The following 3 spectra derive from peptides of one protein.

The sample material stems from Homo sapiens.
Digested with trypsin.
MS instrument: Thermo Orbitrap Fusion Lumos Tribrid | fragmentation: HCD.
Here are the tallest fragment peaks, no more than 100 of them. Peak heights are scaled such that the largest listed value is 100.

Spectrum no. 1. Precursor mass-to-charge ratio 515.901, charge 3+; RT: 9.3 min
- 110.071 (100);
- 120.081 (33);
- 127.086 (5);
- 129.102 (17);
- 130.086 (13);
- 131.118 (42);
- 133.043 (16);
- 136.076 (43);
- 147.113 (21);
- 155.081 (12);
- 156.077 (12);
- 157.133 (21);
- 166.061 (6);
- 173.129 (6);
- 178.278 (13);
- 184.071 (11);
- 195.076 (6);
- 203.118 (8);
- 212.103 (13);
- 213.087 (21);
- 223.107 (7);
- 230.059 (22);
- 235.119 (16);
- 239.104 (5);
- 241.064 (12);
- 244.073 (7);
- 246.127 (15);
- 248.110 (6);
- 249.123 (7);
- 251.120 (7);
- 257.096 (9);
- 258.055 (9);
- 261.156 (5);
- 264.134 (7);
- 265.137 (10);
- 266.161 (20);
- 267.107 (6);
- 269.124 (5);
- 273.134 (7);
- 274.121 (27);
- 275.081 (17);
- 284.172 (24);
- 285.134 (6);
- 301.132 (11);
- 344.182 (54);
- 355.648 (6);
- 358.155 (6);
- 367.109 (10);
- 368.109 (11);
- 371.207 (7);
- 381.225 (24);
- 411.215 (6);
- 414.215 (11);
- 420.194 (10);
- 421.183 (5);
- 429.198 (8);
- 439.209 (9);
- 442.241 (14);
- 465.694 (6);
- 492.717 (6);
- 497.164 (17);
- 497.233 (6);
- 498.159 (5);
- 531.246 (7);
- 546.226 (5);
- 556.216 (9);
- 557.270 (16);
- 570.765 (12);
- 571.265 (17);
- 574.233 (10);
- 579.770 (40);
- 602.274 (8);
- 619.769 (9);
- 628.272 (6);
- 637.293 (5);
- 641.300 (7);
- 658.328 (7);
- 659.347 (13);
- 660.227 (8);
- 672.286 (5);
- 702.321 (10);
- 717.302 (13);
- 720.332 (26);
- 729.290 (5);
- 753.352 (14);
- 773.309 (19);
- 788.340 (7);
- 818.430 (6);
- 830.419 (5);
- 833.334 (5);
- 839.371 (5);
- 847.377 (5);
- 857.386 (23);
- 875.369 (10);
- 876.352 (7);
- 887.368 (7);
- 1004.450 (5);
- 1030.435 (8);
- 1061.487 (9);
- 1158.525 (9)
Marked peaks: Imm-H at 110.071 | Imm-F at 120.081 | y1-H2O at 129.102 | y1-NH3 at 130.086 | Imm-C(cam) at 133.043 | Imm-Y at 136.076 | y1 at 147.113 | a2 at 246.127 | y2-H2O at 266.161 | int. NPG at 269.124 | b2 at 274.121 | y2 at 284.172 | y3 at 371.207 | y7-H2O^2 at 420.194 | y7^2 at 429.198 | int. PGFH at 439.209 | y4 at 442.241 | y9^2 at 531.246 | y5 at 557.270 | y10-H2O^2 at 570.765 | y10-NH3^2 at 571.265 | y10^2 at 579.770 | int. PGFHY at 602.274 | y11-NH3^2 at 628.272 | b6-NH3 at 672.286 | y6-H2O at 702.321 | int. PGFHYD at 717.302 | y6 at 720.332 | y7-H2O at 839.371 | y7 at 857.386 | y8 at 1004.450 | y9 at 1061.487 | y10 at 1158.525
Assignment: LC[+57.0215]NPGFHYDASHK - 99%

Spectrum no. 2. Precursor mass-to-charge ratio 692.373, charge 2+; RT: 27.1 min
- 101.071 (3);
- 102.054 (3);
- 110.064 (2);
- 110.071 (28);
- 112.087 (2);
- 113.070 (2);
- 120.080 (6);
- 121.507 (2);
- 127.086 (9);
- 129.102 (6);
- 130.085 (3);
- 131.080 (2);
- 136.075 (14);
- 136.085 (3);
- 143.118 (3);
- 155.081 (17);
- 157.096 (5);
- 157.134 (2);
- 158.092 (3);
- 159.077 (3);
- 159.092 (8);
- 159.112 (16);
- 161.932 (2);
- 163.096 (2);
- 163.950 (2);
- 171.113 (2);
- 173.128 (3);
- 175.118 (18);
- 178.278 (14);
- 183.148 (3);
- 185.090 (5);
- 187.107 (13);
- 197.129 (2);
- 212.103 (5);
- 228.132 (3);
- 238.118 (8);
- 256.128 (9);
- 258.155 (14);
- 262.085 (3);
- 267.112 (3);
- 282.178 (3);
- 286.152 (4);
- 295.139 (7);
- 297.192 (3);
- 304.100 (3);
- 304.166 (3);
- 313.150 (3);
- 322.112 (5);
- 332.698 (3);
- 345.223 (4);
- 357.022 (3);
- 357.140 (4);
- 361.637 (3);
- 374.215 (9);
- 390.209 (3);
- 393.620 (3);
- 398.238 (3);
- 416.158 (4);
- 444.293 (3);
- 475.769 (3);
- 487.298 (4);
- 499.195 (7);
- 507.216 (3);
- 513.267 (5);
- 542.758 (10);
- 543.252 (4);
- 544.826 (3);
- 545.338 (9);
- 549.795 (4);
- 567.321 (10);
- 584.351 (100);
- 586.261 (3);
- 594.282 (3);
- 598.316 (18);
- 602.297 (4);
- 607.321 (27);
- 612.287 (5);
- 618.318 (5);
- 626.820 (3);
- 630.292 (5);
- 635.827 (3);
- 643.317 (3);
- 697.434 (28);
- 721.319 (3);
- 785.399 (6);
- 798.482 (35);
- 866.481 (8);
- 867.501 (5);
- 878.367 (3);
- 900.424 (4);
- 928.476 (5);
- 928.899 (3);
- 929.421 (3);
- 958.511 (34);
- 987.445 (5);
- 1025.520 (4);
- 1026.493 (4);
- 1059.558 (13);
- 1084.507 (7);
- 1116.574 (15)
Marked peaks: Imm-Q at 101.071 | Imm-R-NH3 at 112.087 | int. GP-CO at 127.086 | int. GT-CO at 131.080 | a2 at 143.118 | int. GP at 155.081 | y1-NH3 at 158.092 | int. GT at 159.077 | b2 at 171.113 | y1 at 175.118 | int. GPG at 212.103 | int. PGT-H2O at 238.118 | int. PGT at 256.128 | int. TC[+57.0215] at 262.085 | y2-NH3 at 286.152 | int. GPGT at 313.150 | y3 at 374.215 | int. PGTC[+57.0215] at 416.158 | y4 at 487.298 | y10-H2O^2 at 549.795 | y5-NH3 at 567.321 | y5 at 584.351 | b6 at 586.261 | y11-H2O^2 at 598.316 | y11^2 at 607.321 | y12-H2O^2 at 626.820 | int. PGTC[+57.0215]TL at 630.292 | y12^2 at 635.827 | y6 at 697.434 | y7 at 798.482 | y8 at 958.511 | y9 at 1059.558 | y10 at 1116.574
Assignment: LGPGTC[+57.0215]TLPLAQR - 99%

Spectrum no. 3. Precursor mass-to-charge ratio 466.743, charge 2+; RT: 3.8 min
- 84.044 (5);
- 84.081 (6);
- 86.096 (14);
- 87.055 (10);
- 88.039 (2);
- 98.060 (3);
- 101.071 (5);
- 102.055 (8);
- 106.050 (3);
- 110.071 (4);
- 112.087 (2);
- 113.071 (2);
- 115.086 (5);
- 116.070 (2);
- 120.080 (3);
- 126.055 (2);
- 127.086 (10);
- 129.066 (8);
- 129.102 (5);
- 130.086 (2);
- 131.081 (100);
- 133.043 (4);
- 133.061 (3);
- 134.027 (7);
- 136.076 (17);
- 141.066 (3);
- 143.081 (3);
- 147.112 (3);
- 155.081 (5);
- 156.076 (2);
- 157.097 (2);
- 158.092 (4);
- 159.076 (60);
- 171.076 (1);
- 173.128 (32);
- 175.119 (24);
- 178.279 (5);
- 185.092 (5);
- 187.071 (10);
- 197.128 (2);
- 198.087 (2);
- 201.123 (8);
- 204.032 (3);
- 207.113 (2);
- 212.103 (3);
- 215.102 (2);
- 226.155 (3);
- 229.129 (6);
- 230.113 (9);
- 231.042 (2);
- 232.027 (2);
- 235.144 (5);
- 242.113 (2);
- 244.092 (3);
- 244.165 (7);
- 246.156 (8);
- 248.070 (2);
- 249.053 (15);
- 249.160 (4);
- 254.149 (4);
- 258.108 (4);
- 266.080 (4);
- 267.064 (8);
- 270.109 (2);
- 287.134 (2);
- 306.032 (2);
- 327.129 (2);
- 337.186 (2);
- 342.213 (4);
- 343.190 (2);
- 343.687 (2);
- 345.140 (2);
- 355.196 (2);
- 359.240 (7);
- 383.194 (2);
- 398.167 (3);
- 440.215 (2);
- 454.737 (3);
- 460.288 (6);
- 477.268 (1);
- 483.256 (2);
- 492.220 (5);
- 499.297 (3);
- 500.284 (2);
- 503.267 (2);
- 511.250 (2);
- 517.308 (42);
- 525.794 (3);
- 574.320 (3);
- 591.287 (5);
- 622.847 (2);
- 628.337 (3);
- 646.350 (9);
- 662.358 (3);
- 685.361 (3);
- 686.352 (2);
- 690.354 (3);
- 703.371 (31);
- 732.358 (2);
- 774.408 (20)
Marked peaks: Imm-E-H2O at 84.044 | Imm-L/I at 86.096 | int. AG-CO at 101.071 | Imm-E at 102.055 | Imm-R-NH3 at 112.087 | int. AA-CO at 115.086 | int. AG at 129.066 | a2 at 131.081 | b2-H2O at 141.066 | int. AA at 143.081 | y1-NH3 at 158.092 | b2 at 159.076 | y1 at 175.119 | int. GE at 187.071 | b3-H2O at 212.103 | y2-NH3 at 229.129 | b3 at 230.113 | int. GEG at 244.092 | y2 at 246.156 | int. AGE at 258.108 | b4 at 287.134 | y3-NH3 at 342.213 | int. GEGT at 345.140 | y3 at 359.240 | b5-H2O at 398.167 | y4 at 460.288 | y5-H2O at 499.297 | y5-NH3 at 500.284 | y5 at 517.308 | y6-H2O at 628.337 | y6 at 646.350 | y7-H2O at 685.361 | y7-NH3 at 686.352 | y7 at 703.371 | y8 at 774.408
Assignment: SAAGEGTLAR - 99%

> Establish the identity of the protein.
Latent-transforming growth factor beta-binding protein 2 (LTBP2, Q14767).